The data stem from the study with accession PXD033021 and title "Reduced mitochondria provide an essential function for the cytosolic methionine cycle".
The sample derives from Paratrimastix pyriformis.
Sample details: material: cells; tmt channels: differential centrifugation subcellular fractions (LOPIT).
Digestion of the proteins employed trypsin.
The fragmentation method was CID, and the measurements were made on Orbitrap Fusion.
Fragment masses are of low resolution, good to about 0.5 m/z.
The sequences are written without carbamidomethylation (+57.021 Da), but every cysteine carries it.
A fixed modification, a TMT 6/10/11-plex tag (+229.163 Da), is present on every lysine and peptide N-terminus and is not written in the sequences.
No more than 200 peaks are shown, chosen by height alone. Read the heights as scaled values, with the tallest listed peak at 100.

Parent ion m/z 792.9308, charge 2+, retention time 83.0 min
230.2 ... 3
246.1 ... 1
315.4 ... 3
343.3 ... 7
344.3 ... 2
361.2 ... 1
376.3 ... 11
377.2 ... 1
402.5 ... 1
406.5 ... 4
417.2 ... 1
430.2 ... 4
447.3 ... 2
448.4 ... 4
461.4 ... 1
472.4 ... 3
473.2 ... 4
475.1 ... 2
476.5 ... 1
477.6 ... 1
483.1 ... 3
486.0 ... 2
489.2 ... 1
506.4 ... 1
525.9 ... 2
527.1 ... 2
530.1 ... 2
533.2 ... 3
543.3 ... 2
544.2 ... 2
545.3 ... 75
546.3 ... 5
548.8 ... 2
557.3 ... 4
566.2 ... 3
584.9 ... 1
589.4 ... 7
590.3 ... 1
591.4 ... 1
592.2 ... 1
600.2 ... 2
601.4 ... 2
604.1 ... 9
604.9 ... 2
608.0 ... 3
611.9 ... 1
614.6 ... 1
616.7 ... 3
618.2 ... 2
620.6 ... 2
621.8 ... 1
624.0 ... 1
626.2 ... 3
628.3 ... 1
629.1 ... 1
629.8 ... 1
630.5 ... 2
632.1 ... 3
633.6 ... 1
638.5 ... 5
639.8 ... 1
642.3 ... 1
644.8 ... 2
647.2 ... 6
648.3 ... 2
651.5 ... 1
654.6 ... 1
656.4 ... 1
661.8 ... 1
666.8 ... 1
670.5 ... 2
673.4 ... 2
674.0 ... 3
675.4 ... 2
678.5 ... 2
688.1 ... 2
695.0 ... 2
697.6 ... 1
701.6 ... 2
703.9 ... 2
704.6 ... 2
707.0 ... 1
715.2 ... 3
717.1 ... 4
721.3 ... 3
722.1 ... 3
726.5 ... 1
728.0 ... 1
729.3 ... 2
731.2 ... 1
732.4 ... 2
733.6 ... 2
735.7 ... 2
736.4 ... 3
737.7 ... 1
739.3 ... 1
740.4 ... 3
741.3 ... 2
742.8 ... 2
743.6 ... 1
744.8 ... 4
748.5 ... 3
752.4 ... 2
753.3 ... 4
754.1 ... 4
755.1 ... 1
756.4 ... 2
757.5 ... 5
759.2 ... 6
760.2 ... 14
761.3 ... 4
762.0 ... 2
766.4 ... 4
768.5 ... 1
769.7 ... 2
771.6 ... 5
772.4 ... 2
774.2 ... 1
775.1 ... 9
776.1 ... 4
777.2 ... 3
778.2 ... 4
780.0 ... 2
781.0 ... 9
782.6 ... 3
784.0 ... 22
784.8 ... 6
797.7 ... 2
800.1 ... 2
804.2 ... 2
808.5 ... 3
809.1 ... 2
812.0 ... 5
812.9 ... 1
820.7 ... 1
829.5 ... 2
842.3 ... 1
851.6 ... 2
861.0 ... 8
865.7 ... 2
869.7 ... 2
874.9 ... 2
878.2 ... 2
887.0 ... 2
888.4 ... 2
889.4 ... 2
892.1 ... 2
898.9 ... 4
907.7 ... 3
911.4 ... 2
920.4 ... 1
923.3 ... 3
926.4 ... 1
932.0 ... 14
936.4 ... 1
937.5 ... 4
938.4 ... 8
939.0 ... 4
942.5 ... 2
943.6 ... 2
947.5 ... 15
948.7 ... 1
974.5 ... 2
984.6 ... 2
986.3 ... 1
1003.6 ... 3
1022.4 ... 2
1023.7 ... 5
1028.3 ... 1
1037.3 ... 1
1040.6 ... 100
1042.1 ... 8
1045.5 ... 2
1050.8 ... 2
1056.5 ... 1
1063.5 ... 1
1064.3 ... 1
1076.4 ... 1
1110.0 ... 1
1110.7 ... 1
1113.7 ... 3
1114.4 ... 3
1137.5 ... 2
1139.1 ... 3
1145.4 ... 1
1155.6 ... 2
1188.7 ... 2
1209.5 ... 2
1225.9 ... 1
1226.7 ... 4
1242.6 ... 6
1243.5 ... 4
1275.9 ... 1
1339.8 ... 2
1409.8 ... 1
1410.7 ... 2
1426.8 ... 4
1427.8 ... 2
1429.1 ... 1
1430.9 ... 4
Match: ISDPNNNELLAR
Confidence: 0.99
Precursor error: +0.0 ppm | Bonds covered: 9 of 11 | Protein match: EXPERA domain-containing protein (PAPYR_5629, A0ABQ8UPM5) | Protein's organism: Paratrimastix pyriformis | Order not shown by the fragments: A11-R12
Identified fragments: 315.4 a1, 343.3 b1, 430.2 b2, 545.3 b3, 546.3 b3 isotope, 784.0 parent-H2O++, 829.5 y7, 943.6 y8, 984.6 b7, 1040.6 y9, 1113.7 b8, 1226.7 b9, 1242.6 y11, 1243.5 y11 isotope, 1339.8 b10